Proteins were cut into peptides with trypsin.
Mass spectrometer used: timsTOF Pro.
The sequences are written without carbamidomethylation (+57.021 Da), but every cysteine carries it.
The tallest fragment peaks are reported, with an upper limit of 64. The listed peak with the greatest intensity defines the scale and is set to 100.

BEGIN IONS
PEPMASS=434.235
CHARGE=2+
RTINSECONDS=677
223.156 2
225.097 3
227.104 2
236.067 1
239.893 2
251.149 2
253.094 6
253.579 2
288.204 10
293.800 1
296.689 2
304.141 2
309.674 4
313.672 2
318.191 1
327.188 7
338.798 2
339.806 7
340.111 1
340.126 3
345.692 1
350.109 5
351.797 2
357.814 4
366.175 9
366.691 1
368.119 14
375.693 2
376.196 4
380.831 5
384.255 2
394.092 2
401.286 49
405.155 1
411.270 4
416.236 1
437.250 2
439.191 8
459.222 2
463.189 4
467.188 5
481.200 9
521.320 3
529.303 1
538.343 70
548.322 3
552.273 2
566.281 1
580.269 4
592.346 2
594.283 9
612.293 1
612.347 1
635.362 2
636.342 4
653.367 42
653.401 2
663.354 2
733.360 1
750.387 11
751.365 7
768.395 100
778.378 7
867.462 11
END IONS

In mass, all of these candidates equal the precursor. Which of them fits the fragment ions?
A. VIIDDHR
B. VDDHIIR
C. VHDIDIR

The answer is VDDHIIR, option B.

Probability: 0.99
Ions assigned: y6 (768.395), y4 (538.343), y3 (401.286), y5 (653.367), int DDH (368.119), p (867.462), y6-H2O (750.387), y2 (288.204), int DHI (366.175), int DDHI (481.200), a4 (439.191), y6-NH3 (751.365), y5(2+) (327.188), int DH (253.094), b4 (467.188), y5-NH3 (636.342), b5 (580.269), y4-NH3 (521.320), int DH-CO (225.097), int HI-CO (223.156), y6-H2O(2+) (375.693), int HI (251.149), y5-H2O (635.362), y3-NH3 (384.255), a5 (552.273)